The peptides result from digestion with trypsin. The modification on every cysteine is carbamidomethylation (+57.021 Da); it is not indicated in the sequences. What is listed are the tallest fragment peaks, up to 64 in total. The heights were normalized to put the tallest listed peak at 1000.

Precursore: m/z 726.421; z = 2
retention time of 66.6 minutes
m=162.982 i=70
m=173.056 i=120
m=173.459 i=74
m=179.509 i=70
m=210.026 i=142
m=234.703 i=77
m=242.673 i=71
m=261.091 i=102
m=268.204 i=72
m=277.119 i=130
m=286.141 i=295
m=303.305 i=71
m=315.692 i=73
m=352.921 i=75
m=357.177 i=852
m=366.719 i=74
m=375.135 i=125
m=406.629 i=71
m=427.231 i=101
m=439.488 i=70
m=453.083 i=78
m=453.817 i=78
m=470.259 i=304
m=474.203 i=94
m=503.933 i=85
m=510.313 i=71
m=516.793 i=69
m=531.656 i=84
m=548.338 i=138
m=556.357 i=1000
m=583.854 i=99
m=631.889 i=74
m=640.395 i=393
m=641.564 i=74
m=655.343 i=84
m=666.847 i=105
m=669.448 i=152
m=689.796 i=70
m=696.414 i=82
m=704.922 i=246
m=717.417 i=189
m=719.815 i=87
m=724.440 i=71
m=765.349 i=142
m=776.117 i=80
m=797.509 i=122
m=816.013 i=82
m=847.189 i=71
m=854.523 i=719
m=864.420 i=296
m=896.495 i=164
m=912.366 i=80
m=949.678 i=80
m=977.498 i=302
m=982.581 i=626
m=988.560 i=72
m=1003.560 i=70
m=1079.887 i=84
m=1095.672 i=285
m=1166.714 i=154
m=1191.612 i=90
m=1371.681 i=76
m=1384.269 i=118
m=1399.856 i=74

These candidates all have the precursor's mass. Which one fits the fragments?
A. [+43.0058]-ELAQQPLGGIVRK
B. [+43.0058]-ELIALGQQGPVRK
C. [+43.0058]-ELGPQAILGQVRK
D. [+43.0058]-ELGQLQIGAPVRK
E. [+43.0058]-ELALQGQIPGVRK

Choice E, [+43.0058]-ELALQGQIPGVRK.

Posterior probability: 0.90
Annotation: {"y5": 556.357, "b3": 357.177, "y8": 854.523, "y9": 982.581, "y12 2+": 640.395, "b4": 470.259, "b2": 286.141, "y10": 1095.672, "parent-H2O 2+": 717.417, "b8": 896.495, "y11": 1166.714, "y6": 669.448, "y10 2+": 548.338, "y7": 797.509, "b1": 173.056, "internal-LQGQ": 427.231, "y11 2+": 583.854, "b6": 655.343, "y12-NH3 2+": 631.889}